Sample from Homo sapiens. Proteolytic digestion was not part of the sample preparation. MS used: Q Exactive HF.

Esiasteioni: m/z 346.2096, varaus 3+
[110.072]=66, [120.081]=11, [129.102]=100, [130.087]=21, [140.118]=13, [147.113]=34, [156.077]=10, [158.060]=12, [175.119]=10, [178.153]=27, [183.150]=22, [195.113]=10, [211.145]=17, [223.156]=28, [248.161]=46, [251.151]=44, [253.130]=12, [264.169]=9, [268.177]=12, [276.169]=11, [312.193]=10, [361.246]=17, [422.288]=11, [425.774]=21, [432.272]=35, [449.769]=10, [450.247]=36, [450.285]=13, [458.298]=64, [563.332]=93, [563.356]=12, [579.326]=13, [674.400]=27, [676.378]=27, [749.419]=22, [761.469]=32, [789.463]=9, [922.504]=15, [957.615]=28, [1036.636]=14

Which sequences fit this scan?
HLKAEPLTK
Probability correct: 99%

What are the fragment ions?
110.072: imm H
129.102: y1-H2O
130.087: y1-NH3
147.113: y1
183.150: internal PL-CO
211.145: internal PL
223.156: a2
248.161: y2
251.151: b2
312.193: internal PLT
361.246: y3
422.288: a4
432.272: b4-H2O
450.285: b4
458.298: y4
579.326: b5
676.378: b6
761.469: a7
789.463: b7

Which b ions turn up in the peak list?
b2, b4, b5, b6 and b7.

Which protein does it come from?
Microtubule-actin cross-linking factor 1, isoforms 1/2/3/4/5 (MACF1, Q9UPN3), residues 547 to 555.

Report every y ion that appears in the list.
y1, y2, y3 and y4.